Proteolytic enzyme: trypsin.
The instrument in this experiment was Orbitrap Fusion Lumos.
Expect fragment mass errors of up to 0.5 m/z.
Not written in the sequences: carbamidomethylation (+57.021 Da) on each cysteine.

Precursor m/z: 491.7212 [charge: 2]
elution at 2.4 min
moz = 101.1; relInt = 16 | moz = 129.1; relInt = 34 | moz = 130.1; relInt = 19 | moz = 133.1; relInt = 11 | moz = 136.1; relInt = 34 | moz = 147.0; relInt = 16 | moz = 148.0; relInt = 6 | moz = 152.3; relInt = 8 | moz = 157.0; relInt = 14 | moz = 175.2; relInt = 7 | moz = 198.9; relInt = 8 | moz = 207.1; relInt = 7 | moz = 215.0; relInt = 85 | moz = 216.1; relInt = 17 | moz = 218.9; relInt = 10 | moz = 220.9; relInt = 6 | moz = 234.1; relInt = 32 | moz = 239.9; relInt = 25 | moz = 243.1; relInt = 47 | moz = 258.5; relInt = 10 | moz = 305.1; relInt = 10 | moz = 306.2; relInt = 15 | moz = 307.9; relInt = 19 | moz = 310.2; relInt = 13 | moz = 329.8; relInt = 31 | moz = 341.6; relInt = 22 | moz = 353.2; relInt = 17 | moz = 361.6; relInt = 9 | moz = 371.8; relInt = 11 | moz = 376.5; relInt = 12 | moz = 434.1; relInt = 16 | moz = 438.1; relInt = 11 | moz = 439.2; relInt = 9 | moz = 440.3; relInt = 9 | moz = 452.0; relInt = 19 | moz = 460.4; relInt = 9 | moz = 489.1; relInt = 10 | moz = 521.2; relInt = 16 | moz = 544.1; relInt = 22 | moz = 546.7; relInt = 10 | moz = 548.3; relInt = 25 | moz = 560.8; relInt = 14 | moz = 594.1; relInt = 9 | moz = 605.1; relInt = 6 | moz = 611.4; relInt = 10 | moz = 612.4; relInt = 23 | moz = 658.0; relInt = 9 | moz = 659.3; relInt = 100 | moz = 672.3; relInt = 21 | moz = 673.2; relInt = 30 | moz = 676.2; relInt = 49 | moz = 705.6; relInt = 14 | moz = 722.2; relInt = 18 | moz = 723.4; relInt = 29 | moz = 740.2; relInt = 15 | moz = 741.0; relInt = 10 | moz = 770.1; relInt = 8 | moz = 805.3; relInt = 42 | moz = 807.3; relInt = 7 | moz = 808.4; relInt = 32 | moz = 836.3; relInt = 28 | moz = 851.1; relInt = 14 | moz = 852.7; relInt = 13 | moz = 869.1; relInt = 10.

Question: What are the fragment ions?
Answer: 147.0 (y1 +K), 234.1 (y2 +S), 305.1 (y3 +A), 612.4 (y5 +CM(ox)), 740.2 (y6 +Q), 243.1 (b2 +LE), 836.3 (b7), 129.1 (y1-H2O), 353.2 (b3-H2O), 215.0 (a2)

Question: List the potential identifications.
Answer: {"LEQCM(ox)ASK": "very strong, 99%"}

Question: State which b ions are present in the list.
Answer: b2 and b7.

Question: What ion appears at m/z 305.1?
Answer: m/z 305.1 corresponds to y3, i.e. the last 3 residues (ASK), charge 1+.

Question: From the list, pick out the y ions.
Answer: y1, y2, y3, y5 and y6.

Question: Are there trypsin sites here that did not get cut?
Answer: No, none.